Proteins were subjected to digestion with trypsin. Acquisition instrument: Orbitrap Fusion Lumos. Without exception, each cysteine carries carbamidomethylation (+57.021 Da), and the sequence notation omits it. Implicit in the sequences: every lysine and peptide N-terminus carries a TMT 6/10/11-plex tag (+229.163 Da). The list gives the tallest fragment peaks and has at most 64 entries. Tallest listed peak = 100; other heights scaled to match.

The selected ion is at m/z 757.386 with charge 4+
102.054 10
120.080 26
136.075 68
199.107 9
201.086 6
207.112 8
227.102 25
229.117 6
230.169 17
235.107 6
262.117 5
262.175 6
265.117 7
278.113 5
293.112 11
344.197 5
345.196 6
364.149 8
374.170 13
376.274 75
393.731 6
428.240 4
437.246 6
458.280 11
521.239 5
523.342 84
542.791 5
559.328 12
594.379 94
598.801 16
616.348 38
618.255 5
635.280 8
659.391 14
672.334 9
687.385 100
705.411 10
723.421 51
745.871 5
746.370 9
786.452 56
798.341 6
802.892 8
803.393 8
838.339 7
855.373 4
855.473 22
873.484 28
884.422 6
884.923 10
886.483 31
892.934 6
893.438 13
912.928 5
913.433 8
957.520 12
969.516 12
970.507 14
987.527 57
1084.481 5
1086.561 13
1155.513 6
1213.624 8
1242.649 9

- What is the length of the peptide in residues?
  Peptide length = 23 residues.

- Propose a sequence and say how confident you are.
  DITGAVSNPEFFNYGVEAYEAFK
Probability correct: 99%
Other possibilities: none

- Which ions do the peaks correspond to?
  102.054 is imm. E, 120.080 is imm. F, 136.075 is imm. Y, 199.107 is int(PE-CO), 201.086 is int(EA), 207.112 is int(AY-CO), 227.102 is int(PE), 229.117 is int(VE), 230.169 is whole tag, 235.107 is int(AY), 262.117 is int(FN), 262.175 is y2 2+, 265.117 is int(YE-CO), 278.113 is int(NY), 293.112 is int(YE), 345.196 is b1, 364.149 is int(EAY), 374.170 is int(PEF), 376.274 is y1, 458.280 is b2, 521.239 is int(PEFF), 523.342 is y2, 559.328 is b3, 594.379 is y3, 616.348 is b4, 635.280 is int(PEFFN), 659.391 is a5, 687.385 is b5, 705.411 is y4-H2O, 723.421 is y4, 786.452 is b6, 798.341 is int(PEFFNY), 855.473 is b7-H2O, 873.484 is b7, 886.483 is y5, 957.520 is y6, 969.516 is b8-H2O, 970.507 is b8-NH3, 987.527 is b8, 1086.561 is y7, 1213.624 is b10, 1242.649 is y9